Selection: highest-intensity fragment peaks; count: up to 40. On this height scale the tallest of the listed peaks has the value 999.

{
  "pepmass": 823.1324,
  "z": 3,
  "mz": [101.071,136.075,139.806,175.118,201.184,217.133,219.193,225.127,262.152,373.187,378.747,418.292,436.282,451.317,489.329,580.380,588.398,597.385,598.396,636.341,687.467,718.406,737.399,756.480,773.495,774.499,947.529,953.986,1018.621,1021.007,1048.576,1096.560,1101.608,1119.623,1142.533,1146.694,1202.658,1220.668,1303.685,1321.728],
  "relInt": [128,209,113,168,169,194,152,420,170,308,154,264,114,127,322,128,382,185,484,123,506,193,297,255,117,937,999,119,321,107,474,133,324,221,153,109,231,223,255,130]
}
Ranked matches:
1) (itraq8)-LAVVSPFQTTATPLTYQGLR (prob. 99%)
Modified residues: an iTRAQ 8-plex tag on the N-terminus | Monoisotopic mass: 2466.3789 Da | Error: -1.4 ppm | Explained intensity: 69% | Bonds covered: 14 of 19 | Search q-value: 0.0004 | Protein: AMP-dependent synthetase/ligase domain-containing protein (PTTT1_LOCUS19105, A0A8J9S5J4) | Residues: 21-40 | Protein's organism: Phaeodactylum tricornutum | Neutral mass: 2466.375 Da | Residues the ladder does not order: P6-F7, P13-L14, Y16-L19
Fragment annotation: imm(Q) (101.071); imm(Y) (136.075); y1+ (175.118); PFQ internal (373.187); b1+ (418.292); b2+ (489.329); b3+ (588.398); y5+ (636.341); b4+ (687.467); y6+ (737.399); b5-H2O+ (756.480); b5+ (774.499); y8+ (947.529); b7+ (1018.621); y9+ (1048.576); y10-H2O+ (1101.608); y10+ (1119.623); b8+ (1146.694); y11-H2O+ (1202.658); y11+ (1220.668); y12-H2O+ (1303.685); y12+ (1321.728)

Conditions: organism=Phaeodactylum tricornutum. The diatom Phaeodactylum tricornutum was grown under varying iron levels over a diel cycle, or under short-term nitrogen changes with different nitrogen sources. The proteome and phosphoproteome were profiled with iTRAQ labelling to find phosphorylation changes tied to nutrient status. Conditions of this sample: material: cells. The peptides result from digestion with trypsin. The experiment used LTQ Orbitrap Velos as its mass spectrometer.